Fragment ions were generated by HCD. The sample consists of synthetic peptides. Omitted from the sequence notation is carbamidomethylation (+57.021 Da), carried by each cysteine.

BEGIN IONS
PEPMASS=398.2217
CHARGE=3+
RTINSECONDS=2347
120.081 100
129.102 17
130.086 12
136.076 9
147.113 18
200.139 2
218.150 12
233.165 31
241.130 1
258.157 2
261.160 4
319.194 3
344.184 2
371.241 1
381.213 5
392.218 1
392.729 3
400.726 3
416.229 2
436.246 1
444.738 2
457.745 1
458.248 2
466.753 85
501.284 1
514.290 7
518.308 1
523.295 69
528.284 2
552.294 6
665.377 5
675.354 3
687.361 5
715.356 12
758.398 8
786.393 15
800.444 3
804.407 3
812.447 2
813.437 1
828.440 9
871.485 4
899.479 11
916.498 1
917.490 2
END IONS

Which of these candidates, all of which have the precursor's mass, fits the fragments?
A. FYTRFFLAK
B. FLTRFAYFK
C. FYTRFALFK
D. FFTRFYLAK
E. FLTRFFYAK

E
Count of matched b and y ions: 4 for A, 10 for B, 5 for C, 4 for D and 12 for E.

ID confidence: 0.99
Fragment matches: imm F 120.081, y1-H2O+ 129.102, y1-NH3+ 130.086, imm Y 136.076, y1+ 147.113, y2-H2O+ 200.139, y2+ 218.150, a2+ 233.165, int(TR) 258.157, b2+ 261.160, int(LTR) 371.241, y3+ 381.213, prec-H2O+++ 392.218, y6++ 416.229, y7-H2O++ 457.745, y7++ 466.753, b4-NH3+ 501.284, y8-H2O++ 514.290, b4+ 518.308, y8++ 523.295, y4+ 528.284, int(TRFF) 552.294, b5+ 665.377, y5+ 675.354, b6+ 812.447